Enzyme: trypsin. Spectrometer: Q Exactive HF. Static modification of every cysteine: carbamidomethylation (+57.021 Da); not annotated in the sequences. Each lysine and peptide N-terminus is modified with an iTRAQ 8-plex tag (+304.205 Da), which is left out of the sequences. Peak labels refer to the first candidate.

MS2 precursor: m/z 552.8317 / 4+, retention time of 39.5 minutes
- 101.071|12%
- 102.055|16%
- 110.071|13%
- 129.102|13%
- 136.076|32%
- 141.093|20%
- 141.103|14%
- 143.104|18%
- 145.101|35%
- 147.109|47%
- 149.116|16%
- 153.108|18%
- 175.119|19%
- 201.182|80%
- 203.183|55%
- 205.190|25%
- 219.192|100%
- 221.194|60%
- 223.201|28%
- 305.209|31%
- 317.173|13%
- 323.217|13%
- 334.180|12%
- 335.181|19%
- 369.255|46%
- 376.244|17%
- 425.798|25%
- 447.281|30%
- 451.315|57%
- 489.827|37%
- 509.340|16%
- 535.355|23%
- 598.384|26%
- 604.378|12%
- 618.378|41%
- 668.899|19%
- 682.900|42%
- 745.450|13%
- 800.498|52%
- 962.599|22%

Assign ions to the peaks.
* 451.315 = y1 +K
* 598.384 = y2 +F
* 745.450 = y3 +F
* 369.255 = b1(2+) +K
* 425.798 = b2(2+) +L
* 489.827 = b3(2+) +Q
* 618.378 = b5(2+) +EQ
* 682.900 = b6(2+) +E
* 101.071 = immonium Q
* 102.055 = immonium E
* 305.209 = whole tag

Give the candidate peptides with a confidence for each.
KLQEQEVFFK, probability 99%

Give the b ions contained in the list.
b1, b2, b3, b5 and b6.